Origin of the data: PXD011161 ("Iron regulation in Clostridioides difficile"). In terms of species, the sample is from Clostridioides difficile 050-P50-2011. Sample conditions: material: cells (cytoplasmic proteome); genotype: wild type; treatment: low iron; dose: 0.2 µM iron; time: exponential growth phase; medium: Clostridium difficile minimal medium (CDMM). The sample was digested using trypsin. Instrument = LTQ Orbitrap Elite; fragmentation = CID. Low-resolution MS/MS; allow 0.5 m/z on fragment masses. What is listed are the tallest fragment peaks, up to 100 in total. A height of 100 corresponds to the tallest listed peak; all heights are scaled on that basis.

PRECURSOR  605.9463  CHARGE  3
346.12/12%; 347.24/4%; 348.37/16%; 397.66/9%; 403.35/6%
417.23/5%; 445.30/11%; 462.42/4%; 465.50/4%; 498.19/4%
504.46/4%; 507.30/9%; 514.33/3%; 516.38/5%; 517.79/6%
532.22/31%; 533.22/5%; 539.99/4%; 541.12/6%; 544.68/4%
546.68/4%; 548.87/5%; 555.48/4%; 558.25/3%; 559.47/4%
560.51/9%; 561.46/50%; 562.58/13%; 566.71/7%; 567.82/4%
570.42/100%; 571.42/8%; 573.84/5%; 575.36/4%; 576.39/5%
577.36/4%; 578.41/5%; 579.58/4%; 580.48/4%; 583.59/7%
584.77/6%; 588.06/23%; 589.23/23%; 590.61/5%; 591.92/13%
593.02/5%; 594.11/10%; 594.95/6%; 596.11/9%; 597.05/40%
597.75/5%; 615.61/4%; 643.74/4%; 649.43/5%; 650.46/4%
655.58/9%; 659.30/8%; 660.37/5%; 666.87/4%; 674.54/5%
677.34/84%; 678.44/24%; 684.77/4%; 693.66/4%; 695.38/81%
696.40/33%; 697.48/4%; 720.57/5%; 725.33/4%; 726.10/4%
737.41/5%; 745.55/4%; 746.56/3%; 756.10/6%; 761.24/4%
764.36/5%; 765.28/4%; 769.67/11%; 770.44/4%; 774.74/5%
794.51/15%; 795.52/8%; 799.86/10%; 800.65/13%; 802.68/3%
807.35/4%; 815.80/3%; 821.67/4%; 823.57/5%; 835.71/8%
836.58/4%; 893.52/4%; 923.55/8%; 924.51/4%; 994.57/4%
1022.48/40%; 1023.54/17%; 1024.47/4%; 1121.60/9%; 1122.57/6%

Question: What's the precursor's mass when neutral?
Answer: In daltons, 1814.817, from (m/z − 1.00728) × 3.

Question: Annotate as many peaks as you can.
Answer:
| m/z | ion |
|---|---|
| 403.35 | y4 |
| 532.22 | y5 |
| 695.38 | y6 |
| 348.37 | y6++ |
| 794.51 | y7 |
| 397.66 | y7++ |
| 923.55 | y8 |
| 570.42 | y10++ |
| 655.58 | y12++ |
| 769.67 | y14++ |
| 507.30 | b4 |
| 677.34 | b6 |
| 893.52 | b8 |
| 1022.48 | b9 |
| 1121.60 | b10 |
| 561.46 | b10++ |
| 799.86 | b14++ |
| 514.33 | y5-H2O |
| 659.30 | b6-H2O |
| 533.22 | y5 isotope |
| 678.44 | b6 isotope |
| 696.40 | y6 isotope |
| 795.52 | y7 isotope |
| 924.51 | y8 isotope |
| 1023.54 | b9 isotope |

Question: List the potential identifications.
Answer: YDVEGISEEVYENAAK
P(correct): 99%

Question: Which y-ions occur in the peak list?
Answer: y4, y5, y6, y7, y8, y10, y12 and y14.

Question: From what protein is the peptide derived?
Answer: Phosphoribosylformylglycinamidine synthase (purL, A0AAX3H3P0), residues 51 to 66; the same sequence is also encoded elsewhere (other genes: 1).